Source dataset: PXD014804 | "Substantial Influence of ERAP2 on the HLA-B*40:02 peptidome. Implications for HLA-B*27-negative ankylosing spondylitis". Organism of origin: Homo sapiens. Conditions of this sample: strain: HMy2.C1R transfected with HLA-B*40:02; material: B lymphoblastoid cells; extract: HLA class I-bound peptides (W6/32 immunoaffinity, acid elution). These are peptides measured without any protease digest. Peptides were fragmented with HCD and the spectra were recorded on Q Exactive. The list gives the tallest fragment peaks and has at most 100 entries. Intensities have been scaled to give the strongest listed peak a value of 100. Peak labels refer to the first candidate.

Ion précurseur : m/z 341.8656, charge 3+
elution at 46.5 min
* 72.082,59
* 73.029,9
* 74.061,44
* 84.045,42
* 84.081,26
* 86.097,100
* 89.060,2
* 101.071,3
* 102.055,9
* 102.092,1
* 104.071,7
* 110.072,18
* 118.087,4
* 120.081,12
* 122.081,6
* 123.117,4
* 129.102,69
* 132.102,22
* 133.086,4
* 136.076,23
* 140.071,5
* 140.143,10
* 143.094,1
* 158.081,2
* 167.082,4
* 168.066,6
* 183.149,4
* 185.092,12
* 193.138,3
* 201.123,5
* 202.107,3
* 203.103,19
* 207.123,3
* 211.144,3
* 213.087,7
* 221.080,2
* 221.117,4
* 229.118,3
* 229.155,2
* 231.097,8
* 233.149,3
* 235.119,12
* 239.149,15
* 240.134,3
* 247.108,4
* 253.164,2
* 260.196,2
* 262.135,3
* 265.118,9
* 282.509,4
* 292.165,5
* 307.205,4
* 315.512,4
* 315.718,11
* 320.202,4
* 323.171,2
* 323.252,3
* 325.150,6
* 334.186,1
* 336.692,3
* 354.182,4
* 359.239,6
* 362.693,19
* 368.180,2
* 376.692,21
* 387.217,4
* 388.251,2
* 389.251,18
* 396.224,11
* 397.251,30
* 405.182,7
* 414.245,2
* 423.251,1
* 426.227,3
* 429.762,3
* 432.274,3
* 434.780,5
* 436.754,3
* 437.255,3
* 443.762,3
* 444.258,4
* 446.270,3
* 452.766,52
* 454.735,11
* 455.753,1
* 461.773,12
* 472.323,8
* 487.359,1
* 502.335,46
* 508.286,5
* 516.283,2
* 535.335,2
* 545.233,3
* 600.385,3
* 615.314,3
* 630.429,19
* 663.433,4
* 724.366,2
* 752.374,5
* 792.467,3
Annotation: 132.10 is y_1; 233.15 is y_2; 389.25 is y_3; 502.34 is y_4; 630.43 is y_5; 315.72 is y_5²⁺; 397.25 is y_6²⁺; 461.77 is y_7²⁺; 231.10 is b_2; 396.22 is b_6²⁺; 307.21 is y_5-NH3²⁺; 452.77 is y_7-H2O²⁺; 213.09 is b_2-H2O; 387.22 is b_6-H2O²⁺; 74.06 is a_1; 203.10 is a_2; 292.17 is YK internal; 84.05 is imm. E-H2O; 84.08 is imm. K-NH3; 86.10 is imm. L/I; 102.06 is imm. E; 136.08 is imm. Y
Peptide matches:
- TEYKLRTL, very strong, 99%
Modified residues: none; Elemental formula: C46H78N12O14; Matched intensity: 51%; Bonds covered: 7 of 7; From protein: Tyrosine-protein phosphatase non-receptor type 6 (PTPN6, P29350); Position in protein: 388-395; Residues whose order the peaks leave open: none
Looks chimeric with: KEM[Oxidation]LPHVGV (3+, m/z 342.52): 118.09 is y_1; 405.18 is b_3; 508.29 is y_5; 615.31 is b_5; 752.37 is b_6